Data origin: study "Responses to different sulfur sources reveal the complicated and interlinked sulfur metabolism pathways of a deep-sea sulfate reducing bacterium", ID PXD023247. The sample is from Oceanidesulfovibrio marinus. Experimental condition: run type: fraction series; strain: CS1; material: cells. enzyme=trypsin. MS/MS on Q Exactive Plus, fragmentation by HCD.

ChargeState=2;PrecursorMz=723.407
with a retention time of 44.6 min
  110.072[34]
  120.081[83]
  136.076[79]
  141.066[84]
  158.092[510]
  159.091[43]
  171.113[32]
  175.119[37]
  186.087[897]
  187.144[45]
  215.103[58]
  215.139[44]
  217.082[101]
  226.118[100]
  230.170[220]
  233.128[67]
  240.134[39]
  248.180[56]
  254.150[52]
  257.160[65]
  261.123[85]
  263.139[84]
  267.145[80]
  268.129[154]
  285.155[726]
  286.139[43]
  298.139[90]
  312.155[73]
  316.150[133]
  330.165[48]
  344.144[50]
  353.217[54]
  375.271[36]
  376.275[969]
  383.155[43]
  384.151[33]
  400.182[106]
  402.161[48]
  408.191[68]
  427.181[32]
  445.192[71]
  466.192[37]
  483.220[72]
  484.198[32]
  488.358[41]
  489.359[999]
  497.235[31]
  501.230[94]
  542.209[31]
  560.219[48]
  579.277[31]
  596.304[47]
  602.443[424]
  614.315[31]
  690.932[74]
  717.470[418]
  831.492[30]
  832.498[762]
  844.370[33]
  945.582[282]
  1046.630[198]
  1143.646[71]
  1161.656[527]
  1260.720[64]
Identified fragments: 489.359 y(2), 376.275 y(1), 186.087 b(2), 832.498 y(5), 285.155 b(3), 1161.656 y(8), 158.092 a(2), 602.443 y(3), 717.470 y(4), 945.582 y(6), 230.170 whole tag, 1046.630 y(7), 268.129 b(3)-NH3, 316.150 internal VDT, 400.182 b(4), 217.082 internal DT, 501.230 b(5), 298.139 internal VDT-H2O, 267.145 b(3)-H2O, 312.155 internal DTL-H2O, 483.220 b(5)-H2O, 445.192 internal DTLD, 1143.646 y(8)-H2O, 257.160 a(3), 1260.720 y(9), 215.103 internal VD, 344.144 internal LDD, 330.165 internal DTL, 596.304 b(6)-H2O, 187.144 internal TL-CO, 215.139 internal TL, 286.139 internal AVD, 383.155 b(4)-NH3, 844.370 b(8), 484.198 b(5)-NH3, 171.113 internal AV, 614.315 b(6)
Possible identities: {"NAVDTLDDILK(tmt)": "very high"}
PTMs: a TMT 6/10/11-plex tag on K11; Bonds covered: 9 of 10; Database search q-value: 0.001; Neutral mass: 1444.799 Da; Order taken from the database: N1-A2